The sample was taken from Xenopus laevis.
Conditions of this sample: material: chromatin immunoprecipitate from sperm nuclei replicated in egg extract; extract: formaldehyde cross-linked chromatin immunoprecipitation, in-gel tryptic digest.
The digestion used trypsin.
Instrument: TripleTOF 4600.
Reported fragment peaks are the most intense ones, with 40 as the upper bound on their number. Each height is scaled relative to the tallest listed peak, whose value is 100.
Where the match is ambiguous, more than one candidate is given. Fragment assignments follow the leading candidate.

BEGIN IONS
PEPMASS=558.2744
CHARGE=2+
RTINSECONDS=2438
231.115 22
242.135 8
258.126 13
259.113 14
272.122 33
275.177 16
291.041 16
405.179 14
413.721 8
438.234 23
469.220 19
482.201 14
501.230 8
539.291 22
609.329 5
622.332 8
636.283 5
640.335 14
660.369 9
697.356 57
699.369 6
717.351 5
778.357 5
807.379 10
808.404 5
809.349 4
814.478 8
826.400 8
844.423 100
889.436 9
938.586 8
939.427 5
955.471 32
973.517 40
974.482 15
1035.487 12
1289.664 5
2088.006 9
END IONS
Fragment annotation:
272.122	b3
275.177	y2
405.179	internal-AEFG
438.234	y3
539.291	y4
622.332	y5-H2O
640.335	y5
697.356	y6
826.400	y7-H2O
844.423	y7
955.471	y8-H2O
Top candidate: AAEFGTTYQK
Certainty: confident, 99%
Chemical formula: C50H74N12O17
Calculated mass: 1114.5295 Da
Mass error: +4.3 ppm
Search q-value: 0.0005
Protein match: Albumin-like (LOC121403141, A0A1L8HVA3)
Protein positions: 279-288
Species: Xenopus laevis
Precursor neutral mass: 1114.534 Da
Order not fixed by the main ion series: A1-E3, Q9-K10